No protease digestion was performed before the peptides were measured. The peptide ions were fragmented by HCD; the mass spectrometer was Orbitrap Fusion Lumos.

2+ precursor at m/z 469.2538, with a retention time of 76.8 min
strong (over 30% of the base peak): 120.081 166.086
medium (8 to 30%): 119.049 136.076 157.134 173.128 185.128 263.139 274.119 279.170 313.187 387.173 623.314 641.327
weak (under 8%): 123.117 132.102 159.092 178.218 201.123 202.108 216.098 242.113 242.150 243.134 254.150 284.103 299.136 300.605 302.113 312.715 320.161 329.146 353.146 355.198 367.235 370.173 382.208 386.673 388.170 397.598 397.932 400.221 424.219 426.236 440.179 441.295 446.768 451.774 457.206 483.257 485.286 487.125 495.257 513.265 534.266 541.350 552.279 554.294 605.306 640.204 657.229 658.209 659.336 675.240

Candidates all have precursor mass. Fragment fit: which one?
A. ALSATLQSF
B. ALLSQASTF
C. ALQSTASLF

Select C (ALQSTASLF). b and y ions matched in the spectrum: 2 for A, 2 for B and 6 for C.

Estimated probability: 99%
Explained peaks:
- 166.086: y1
- 120.081: imm. F
- 157.134: a2
- 313.187: b3
- 279.170: y2
- 173.128: int(SL-CO)
- 185.128: b2
- 641.327: b7-H2O
- 483.257: b5-H2O
- 242.150: int(LQ)
- 201.123: int(SL)
- 554.294: b6-H2O
- 659.336: b7
- 382.208: b4-H2O
- 400.221: b4
- 216.098: int(QS)